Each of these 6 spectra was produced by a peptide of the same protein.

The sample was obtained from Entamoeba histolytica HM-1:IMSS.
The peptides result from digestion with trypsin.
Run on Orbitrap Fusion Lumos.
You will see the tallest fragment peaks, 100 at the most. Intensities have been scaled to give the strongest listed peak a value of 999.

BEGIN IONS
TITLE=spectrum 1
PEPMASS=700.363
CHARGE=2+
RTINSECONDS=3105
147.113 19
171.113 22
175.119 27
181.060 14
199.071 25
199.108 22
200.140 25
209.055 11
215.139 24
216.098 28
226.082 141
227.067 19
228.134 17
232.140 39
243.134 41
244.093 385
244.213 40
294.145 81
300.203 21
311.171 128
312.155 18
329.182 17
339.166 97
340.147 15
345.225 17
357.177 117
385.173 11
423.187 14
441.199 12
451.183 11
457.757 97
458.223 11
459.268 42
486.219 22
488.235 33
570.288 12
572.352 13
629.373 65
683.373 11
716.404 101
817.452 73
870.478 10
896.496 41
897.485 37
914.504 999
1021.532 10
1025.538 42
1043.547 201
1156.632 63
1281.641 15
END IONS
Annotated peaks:
914.504  y_9
244.093  b_2
1043.547  y_10
226.082  b_2-H2O
357.177  b_3
716.404  y_7
457.757  y_9 2+
339.166  b_3-H2O
817.452  y_8
629.373  y_6
1156.632  y_11
1025.538  y_10-H2O
459.268  y_4
243.134  int. IE
896.496  y_9-H2O
232.140  y_2
897.485  y_9-NH3
216.098  a_2
175.119  y_1
200.140  int. NI-CO
215.139  int. IE-CO
171.113  int. GI
486.219  b_4
199.108  int. PT
227.067  b_2-NH3
329.182  a_3
345.225  y_3
228.134  int. NI
340.147  b_3-NH3
572.352  y_5
570.288  int. PTSGIN
458.223  a_4
Best hit: ENIEPTSGINIGR, probability 0.99

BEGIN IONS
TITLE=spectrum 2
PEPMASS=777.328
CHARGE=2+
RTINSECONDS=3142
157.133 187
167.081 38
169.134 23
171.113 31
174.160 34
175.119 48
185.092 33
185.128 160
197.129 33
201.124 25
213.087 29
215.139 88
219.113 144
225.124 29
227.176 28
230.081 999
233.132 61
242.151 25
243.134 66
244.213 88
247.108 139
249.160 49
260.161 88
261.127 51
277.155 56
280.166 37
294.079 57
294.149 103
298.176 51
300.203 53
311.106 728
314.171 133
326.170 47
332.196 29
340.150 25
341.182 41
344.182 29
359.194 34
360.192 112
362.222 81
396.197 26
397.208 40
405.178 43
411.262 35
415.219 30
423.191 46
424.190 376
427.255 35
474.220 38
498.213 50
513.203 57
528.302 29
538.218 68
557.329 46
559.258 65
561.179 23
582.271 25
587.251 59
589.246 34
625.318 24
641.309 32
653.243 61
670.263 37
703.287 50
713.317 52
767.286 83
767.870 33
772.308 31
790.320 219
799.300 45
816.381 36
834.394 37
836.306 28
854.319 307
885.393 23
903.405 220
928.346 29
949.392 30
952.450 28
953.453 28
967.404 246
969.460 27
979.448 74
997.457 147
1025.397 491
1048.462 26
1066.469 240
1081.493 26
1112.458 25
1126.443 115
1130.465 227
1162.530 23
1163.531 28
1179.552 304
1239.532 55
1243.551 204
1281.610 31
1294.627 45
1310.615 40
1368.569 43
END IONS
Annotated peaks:
311.106  b_2
424.190  b_3
854.319  y_7
1179.552  y_10-CH4SO
967.404  y_8
1066.469  y_9-CH4SO
1130.465  y_9
903.405  y_8-CH4SO
790.320  y_7-CH4SO
1243.551  y_10
247.108  b_2-CH4SO
360.192  b_3-CH4SO
294.149  y_2
767.286  y_6
538.218  y_4
559.258  a_4
653.243  y_5
587.251  b_4
703.287  y_6-CH4SO
423.191  y_3
405.178  y_3-H2O
474.220  y_4-CH4SO
359.194  y_3-CH4SO
589.246  y_5-CH4SO
949.392  y_8-H2O
836.306  y_7-H2O
396.197  a_3
1112.458  y_9-H2O
Best hit: YM[Oxidation]LYLSNDDEM[Oxidation]K, probability 0.99

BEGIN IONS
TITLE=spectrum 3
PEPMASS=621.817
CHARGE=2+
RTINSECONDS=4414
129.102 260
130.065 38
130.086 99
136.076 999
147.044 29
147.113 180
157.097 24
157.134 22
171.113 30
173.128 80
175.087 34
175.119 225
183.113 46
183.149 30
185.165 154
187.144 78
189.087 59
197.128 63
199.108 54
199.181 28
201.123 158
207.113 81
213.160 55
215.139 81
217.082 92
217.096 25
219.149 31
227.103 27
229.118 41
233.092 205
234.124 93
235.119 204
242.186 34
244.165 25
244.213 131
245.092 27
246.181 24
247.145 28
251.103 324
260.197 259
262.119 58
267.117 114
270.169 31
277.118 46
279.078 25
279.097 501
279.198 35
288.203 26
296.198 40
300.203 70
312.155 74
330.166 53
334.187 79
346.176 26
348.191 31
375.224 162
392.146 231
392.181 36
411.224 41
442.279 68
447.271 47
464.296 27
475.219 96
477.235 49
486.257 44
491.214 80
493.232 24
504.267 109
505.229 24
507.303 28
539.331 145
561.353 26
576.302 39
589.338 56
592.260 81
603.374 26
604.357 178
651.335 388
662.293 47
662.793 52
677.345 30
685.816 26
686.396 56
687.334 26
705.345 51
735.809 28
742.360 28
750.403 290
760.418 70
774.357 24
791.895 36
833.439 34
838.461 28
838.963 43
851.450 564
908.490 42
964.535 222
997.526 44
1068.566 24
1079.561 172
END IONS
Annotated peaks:
136.076  imm(Y)
851.450  y_7
279.097  b_2
651.335  y_5
251.103  a_2
750.403  y_6
129.102  y_1-H2O
260.197  y_2
392.146  int. FED
964.535  y_8
147.113  y_1
1079.561  y_9
375.224  y_3
201.123  int. TV
504.267  y_4
130.086  y_1-NH3
475.219  b_4-H2O
215.139  int. IT
491.214  int. VFED
173.128  int. TV-CO
187.144  int. IT-CO
312.155  int. DIT-H2O
197.128  int. IT-H2O
330.166  int. DIT
477.235  int. TVFE
277.118  int. FE
183.113  int. TV-H2O
486.257  y_4-H2O
229.118  int. DI
392.181  b_3
242.186  y_2-H2O
833.439  y_7-H2O
348.191  int. TVF
219.149  int. VF-CO
247.145  int. VF
493.232  b_4
505.229  int. FEDL
Best hit: YDITVFEDLK, probability 0.99

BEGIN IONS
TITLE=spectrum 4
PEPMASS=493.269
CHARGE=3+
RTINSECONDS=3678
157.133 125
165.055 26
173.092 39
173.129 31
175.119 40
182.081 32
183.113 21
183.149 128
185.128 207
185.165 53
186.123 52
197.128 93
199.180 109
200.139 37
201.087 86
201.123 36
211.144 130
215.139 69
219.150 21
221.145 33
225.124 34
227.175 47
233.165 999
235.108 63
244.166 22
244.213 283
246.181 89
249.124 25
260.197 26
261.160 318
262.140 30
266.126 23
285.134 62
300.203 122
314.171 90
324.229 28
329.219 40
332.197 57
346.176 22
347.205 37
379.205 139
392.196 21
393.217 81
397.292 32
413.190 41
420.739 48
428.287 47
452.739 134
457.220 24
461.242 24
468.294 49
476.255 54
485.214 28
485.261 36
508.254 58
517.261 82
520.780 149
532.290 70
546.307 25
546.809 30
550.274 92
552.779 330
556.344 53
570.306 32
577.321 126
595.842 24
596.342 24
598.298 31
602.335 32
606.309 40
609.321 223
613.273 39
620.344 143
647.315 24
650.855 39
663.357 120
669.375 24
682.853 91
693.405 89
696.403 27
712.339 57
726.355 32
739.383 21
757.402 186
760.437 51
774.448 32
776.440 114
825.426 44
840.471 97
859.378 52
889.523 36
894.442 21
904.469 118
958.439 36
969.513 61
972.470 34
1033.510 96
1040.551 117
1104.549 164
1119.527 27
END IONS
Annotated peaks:
233.165  a_2
552.779  y_9 2+
261.160  b_2
609.321  y_10 2+
185.128  int. IA
757.402  y_6
1104.549  y_9
520.780  y_9-CH4SO 2+
620.344  y_5
379.205  y_6 2+
452.739  y_7 2+
577.321  y_10-CH4SO 2+
157.133  int. IA-CO
904.469  y_7
1040.551  y_9-CH4SO
840.471  y_7-CH4SO
1033.510  y_8
682.853  y_11 2+
314.171  int. IAE
246.181  y_2
693.405  y_6-CH4SO
201.087  int. AE
517.261  y_8 2+
393.217  y_3
285.134  int. FH
969.513  y_8-CH4SO
508.254  y_8-H2O 2+
332.197  int. FIA
556.344  y_5-CH4SO
420.739  y_7-CH4SO 2+
428.287  y_4-CH4SO
413.190  int. FHQ
329.219  y_3-CH4SO
173.092  int. AE-CO
650.855  y_11-CH4SO 2+
347.205  y_6-CH4SO 2+
485.261  y_8-CH4SO 2+
485.214  int. AEFH
461.242  int. FIAE
266.126  int. HQ
Best hit: IFIAEFHQVM[Oxidation]VK, probability 0.99

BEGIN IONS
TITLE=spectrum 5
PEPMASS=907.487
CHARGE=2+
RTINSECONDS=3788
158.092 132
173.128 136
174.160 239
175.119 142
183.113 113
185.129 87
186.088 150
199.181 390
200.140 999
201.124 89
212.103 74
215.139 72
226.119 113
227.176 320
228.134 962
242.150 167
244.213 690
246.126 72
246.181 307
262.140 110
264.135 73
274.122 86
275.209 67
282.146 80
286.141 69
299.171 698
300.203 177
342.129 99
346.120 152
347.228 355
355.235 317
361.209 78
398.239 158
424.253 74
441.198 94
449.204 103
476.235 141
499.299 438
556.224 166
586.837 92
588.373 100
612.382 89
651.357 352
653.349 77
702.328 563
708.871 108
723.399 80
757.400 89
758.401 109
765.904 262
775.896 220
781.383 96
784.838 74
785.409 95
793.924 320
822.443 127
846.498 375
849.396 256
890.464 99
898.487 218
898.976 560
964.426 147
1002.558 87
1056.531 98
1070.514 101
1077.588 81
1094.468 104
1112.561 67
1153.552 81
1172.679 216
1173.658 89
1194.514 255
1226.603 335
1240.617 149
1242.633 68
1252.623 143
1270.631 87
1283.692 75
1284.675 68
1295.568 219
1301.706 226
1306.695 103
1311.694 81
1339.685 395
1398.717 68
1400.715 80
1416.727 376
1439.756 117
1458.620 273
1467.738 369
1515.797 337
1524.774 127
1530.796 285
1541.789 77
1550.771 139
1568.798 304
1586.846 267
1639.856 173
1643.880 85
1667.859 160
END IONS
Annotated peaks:
200.140  a_2
228.134  b_2
299.171  b_3
898.976  parent-NH3 2+
1339.685  b_12
1416.727  y_12
1467.738  b_13
347.228  y_3
651.357  y_11 2+
1515.797  y_13
1226.603  b_11
793.924  y_14 2+
246.181  y_2
1568.798  b_14
1586.846  y_14
1301.706  y_11
775.896  b_14-H2O 2+
898.487  parent-H2O 2+
1639.856  a_15
242.150  int. LQ
1667.859  b_15
398.239  b_4
1550.771  b_14-H2O
173.128  int. TV-CO
1439.756  a_13
183.113  int. TV-H2O
758.401  y_13 2+
708.871  y_12 2+
588.373  y_5
785.409  y_14-NH3 2+
586.837  y_10 2+
201.124  int. TV
1002.558  y_8
185.129  int. LA
1311.694  a_12
282.146  b_3-NH3
1283.692  y_11-H2O
286.141  int. AVD
1284.675  y_11-NH3
1398.717  y_12-H2O
Best hit: NLAVDEGLREELQTVK, probability 0.99

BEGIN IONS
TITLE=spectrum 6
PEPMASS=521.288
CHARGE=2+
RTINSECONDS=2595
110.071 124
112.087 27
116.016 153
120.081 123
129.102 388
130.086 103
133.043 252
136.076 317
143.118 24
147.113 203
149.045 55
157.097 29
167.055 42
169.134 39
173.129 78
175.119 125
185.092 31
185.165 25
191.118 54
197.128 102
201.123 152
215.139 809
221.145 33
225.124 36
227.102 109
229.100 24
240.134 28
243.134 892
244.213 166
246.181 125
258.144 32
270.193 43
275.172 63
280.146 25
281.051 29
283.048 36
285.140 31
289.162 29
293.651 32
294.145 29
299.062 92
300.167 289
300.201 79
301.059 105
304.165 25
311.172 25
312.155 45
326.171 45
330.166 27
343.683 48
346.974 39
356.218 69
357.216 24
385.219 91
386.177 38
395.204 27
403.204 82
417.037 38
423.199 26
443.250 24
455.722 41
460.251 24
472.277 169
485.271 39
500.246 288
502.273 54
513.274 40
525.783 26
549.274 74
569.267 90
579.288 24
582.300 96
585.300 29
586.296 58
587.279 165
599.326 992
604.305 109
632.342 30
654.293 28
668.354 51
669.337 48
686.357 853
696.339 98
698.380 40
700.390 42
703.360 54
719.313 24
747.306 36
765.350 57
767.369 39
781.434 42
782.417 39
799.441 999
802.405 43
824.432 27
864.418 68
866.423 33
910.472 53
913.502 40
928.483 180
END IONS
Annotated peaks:
799.441  y_7
599.326  y_5
243.134  b_2
686.357  y_6
215.139  a_2
300.167  y_5 2+
928.483  y_8
201.123  int. LS
175.119  y_1
197.128  int. PV
582.300  y_5-NH3
403.204  y_3
173.129  int. LS-CO
356.218  b_3
502.273  y_4
910.472  y_8-H2O
668.354  y_6-H2O
669.337  y_6-NH3
343.683  y_6 2+
312.155  int. ELS-H2O
781.434  y_7-H2O
782.417  y_7-NH3
169.134  int. PV-CO
386.177  y_3-NH3
225.124  b_2-H2O
185.092  int. SP
157.097  int. SP-CO
289.162  y_2
112.087  imm(R-NH3)
330.166  int. ELS
311.172  int. PVN
443.250  b_4
Best hit: LELSPVNNR, probability 0.99

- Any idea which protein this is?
  DH domain-containing protein (EHI_158230, C4M2E2).

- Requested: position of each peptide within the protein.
  YDITVFEDLK (100-109), NLAVDEGLREELQTVK (343-358), ENIEPTSGINIGR (386-398), LELSPVNNR (613-621), IFIAEFHQVMVK (622-633), YMLYLSNDDEMK (699-710).

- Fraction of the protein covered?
  covered=72; length=738 residues; coverage=10%